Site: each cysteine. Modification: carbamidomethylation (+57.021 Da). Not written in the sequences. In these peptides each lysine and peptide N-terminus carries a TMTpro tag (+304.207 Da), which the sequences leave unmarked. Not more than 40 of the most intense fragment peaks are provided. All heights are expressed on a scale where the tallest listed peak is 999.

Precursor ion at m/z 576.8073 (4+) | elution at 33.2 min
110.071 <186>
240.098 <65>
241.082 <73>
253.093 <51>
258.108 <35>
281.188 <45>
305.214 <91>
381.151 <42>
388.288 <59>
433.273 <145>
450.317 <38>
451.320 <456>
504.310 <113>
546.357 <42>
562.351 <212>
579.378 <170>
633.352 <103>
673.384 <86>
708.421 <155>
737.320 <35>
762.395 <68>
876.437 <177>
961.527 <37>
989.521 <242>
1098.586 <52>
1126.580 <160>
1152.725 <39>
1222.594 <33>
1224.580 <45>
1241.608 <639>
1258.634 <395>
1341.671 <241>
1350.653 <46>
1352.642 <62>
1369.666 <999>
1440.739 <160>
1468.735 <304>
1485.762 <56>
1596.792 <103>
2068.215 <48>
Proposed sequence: QAEENLHDQVQEQK (prob. 0.99)
Theoretical neutral mass: 2303.2003 Da | Precursor mass error: -0.1 ppm | Bonds covered: 13 of 13 | Taxon: Rattus norvegicus | Measured neutral mass: 2303.200 Da | Order not fixed by the main ion series: none
What each peak is:
110.071 <186> (immonium H)
240.098 <65> (internal QE-H2O)
241.082 <73> (?)
253.093 <51> (internal HD)
258.108 <35> (internal QE)
281.188 <45> (?)
305.214 <91> (whole tag)
381.151 <42> (internal HDQ)
388.288 <59> (?)
433.273 <145> (b1+)
450.317 <38> (?)
451.320 <456> (y1+)
504.310 <113> (b2+)
546.357 <42> (?)
562.351 <212> (y2-NH3+)
579.378 <170> (y2+)
633.352 <103> (b3+)
673.384 <86> (?)
708.421 <155> (y3+)
737.320 <35> (?)
762.395 <68> (b4+)
876.437 <177> (b5+)
961.527 <37> (a6+)
989.521 <242> (b6+)
1098.586 <52> (a7+)
1126.580 <160> (b7+)
1152.725 <39> (?)
1222.594 <33> (?)
1224.580 <45> (b8-NH3+)
1241.608 <639> (b8+)
1258.634 <395> (?)
1341.671 <241> (a9+)
1350.653 <46> (?)
1352.642 <62> (b9-NH3+)
1369.666 <999> (b9+)
1440.739 <160> (a10+)
1468.735 <304> (b10+)
1485.762 <56> (?)
1596.792 <103> (b11+)
2068.215 <48> (?)

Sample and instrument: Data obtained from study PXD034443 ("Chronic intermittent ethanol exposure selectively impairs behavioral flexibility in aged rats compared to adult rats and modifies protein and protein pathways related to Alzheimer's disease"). The sample was obtained from Rattus norvegicus. Conditions of this sample: material: hippocampus; time: aged (70 weeks old at start); tmt mix: ethanol gavage and water gavage rats; fraction: 9. Digestion: trypsin. Tandem mass spectra were obtained on Q Exactive HF.